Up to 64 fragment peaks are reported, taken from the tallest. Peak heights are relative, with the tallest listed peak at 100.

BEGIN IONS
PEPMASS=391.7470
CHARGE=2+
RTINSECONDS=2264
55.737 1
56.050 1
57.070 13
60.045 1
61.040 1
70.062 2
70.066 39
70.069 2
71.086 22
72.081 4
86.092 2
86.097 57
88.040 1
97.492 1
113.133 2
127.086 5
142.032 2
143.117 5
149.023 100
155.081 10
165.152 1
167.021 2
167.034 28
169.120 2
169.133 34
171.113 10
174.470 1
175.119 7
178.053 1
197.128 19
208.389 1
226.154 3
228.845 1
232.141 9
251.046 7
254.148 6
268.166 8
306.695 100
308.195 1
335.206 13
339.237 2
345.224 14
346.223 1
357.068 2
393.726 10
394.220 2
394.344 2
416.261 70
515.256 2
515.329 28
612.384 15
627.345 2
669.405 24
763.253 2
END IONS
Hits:
  LGPVALGR	99%
Modifications: none
Chemical formula: C35H63N11O9
Monoisotopic mass: 781.4810 Da
Precursor mass error: -2.0 ppm
Share of listed intensity explained: 68%
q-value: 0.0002
Protein: ATP-dependent zinc metalloprotease FtsH 3 (ftsH3, P72991)
Neutral mass: 781.479 Da
Order not shown by the fragments: none
Assigned peaks:
306.695	y6++
416.261	y4
86.097	immonium L/I
70.066	immonium P
169.133	internal PV-CO
515.329	y5
669.405	y7
197.128	internal PV
612.384	y6
345.224	y3
335.206	y7++
171.113	b2
155.081	internal GP
232.141	y2
268.166	b3
175.119	y1
254.148	internal GPV
127.086	internal GP-CO
143.117	a2
72.081	immonium V

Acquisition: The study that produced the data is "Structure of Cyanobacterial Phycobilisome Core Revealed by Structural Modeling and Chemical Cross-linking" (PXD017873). Sample organism: Synechocystis sp. PCC 6803 substr. GT-S. Experimental condition: treatment: BS3 chemical cross-linking. Digest: trypsin. Spectrometer: Q Exactive HF.